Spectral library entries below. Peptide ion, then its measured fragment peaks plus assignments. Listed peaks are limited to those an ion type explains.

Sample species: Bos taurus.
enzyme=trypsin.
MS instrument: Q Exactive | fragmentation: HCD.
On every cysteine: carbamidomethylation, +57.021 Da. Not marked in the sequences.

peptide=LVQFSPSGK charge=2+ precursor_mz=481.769
147.113 [7](y1)  185.165 [20](a2)  186.123 [5](y2-H2O)
187.108 [100](y2-NH3)  213.159 [5](b2)  329.145 [6](internal SPSG)
366.687 [8](y7-H2O^2+)  388.218 [11](y4)  622.320 [8](y6)
732.364 [6](y7-H2O)  733.352 [27](y7-NH3)  750.377 [86](y7)
Confidence in the match: near certain, 99%

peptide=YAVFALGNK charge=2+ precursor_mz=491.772
207.113 [90](a2)  235.108 [100](b2)  318.181 [46](y3)
431.262 [31](y4)  502.301 [37](y5)  649.368 [82](y6)
748.436 [81](y7)  819.475 [35](y8)
Confidence in the match: near certain, 99%

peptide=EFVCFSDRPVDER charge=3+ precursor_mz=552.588
175.119 [21](y1)  249.123 [29](a2)  304.161 [99](y2)
487.239 [35](y8^2+)  560.773 [56](y9^2+)  640.788 [100](y10^2+)
690.323 [57](y11^2+)
Confidence in the match: near certain, 99%